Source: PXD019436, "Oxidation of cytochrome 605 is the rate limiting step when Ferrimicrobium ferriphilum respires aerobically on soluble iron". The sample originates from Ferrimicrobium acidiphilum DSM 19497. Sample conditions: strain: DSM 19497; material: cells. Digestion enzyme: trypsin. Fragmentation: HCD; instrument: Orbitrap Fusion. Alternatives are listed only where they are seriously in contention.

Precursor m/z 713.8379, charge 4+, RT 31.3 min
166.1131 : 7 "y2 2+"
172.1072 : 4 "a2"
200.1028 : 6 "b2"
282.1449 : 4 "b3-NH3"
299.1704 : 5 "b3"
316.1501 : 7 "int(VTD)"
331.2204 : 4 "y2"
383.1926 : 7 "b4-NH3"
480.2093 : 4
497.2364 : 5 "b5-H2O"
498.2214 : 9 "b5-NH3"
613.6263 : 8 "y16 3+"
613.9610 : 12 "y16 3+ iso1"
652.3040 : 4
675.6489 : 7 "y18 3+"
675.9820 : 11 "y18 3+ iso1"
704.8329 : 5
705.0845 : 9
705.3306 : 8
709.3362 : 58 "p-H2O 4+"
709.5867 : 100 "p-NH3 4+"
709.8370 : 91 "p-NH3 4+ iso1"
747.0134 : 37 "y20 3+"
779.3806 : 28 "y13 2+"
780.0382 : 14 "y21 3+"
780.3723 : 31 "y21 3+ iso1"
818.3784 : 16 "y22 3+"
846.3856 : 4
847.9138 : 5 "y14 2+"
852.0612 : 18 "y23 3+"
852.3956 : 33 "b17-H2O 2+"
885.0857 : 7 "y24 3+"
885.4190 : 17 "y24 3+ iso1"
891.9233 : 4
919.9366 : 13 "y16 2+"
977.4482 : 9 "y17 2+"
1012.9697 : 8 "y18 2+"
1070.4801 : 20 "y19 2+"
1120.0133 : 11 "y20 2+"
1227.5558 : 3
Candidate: QAVTDVVDADGSHPDLTQEEADLDRR
Confidence: 90%
Lower-ranked matches: none found
Modifications: none
Calculated mass: 2851.3220 Da
Mass error: +0.2 ppm
Matched intensity: 94%
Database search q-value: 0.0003
Protein's organism: Ferrimicrobium acidiphilum